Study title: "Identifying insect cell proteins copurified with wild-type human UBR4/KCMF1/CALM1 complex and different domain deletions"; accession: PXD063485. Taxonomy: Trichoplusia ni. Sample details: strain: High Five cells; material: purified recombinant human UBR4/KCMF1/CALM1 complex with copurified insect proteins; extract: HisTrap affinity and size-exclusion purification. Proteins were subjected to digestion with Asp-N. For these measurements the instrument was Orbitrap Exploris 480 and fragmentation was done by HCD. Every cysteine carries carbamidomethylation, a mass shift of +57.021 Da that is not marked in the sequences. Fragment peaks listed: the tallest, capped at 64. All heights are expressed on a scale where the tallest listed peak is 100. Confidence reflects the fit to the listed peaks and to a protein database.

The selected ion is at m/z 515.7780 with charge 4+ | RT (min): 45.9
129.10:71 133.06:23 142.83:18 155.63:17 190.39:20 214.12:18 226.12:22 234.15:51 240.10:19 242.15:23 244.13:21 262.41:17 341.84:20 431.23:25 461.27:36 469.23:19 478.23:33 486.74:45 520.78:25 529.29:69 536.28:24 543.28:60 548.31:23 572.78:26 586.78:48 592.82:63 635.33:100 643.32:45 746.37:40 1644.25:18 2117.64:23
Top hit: DKGTGKEQQIVIQSSGGLSK (90%)
Calculated monoisotopic mass: 2059.0909 Da | Bonds covered: 8 of 19 | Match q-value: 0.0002 | From protein: Heat shock 70 kDa protein cognate 5 (LOC113505692, A0A7E5WTY1) | Protein positions: 543-562 | Residues the ladder does not order: D1-K2, G3-Q9, I12-Q13, G16-L18, S19-K20
Ion assignments: y7 at 635.33, y1-18 at 129.10, b11^2+ at 592.82, b10^2+ at 543.28, y2 at 234.15, b9^2+ at 486.74, y8-17 at 746.37, y5 at 461.27, b9-17^2+ at 478.23, y6 at 548.31, internal QI at 242.15, b2-18 at 226.12, b2 at 244.13